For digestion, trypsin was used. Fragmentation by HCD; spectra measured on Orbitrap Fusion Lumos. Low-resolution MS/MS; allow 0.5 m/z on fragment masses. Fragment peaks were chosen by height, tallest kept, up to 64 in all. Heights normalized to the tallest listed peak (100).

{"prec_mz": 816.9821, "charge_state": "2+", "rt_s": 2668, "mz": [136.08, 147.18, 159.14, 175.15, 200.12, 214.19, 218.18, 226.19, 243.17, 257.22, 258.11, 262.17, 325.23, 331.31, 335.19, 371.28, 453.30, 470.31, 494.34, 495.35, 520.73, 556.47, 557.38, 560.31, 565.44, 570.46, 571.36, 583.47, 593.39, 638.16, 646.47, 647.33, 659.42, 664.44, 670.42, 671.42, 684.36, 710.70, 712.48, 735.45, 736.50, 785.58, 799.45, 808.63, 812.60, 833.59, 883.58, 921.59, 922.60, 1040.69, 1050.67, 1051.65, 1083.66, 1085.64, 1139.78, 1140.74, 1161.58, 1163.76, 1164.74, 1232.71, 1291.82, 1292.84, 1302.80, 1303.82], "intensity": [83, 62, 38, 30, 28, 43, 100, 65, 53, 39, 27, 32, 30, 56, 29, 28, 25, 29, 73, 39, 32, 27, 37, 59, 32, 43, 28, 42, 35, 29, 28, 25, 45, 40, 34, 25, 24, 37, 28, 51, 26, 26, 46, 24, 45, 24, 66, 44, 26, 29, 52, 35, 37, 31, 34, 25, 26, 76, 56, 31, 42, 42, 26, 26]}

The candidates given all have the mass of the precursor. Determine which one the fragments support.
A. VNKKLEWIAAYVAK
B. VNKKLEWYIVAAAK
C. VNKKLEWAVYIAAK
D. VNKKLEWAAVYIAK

(D)

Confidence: 99%
Assignments:
- y2, 218.18
- immonium Y, 136.08
- y10, 1163.76
- y4, 494.34
- y1, 147.18
- y3, 331.31
- y10+i, 1164.74
- y9, 1050.67
- y7, 735.45
- y8, 921.59
- b2, 214.19
- b5, 583.47
- y11+i, 1292.84
- y11, 1291.82
- y6, 664.44
- immonium W, 159.14
- y12(2+), 710.70
- y9+i, 1051.65
- y5, 593.39
- b10, 1139.78
- b5-H2O, 565.44
- b3-NH3, 325.23
- b4, 470.31
- b9, 1040.69
- b6, 712.48
- y6-H2O or y11(2+), 646.47
- y2-H2O, 200.12
- b11+i, 1303.82
- b11, 1302.80
- y7+i, 736.50
- y8+i, 922.60
- b4-NH3, 453.30
- b10+i, 1140.74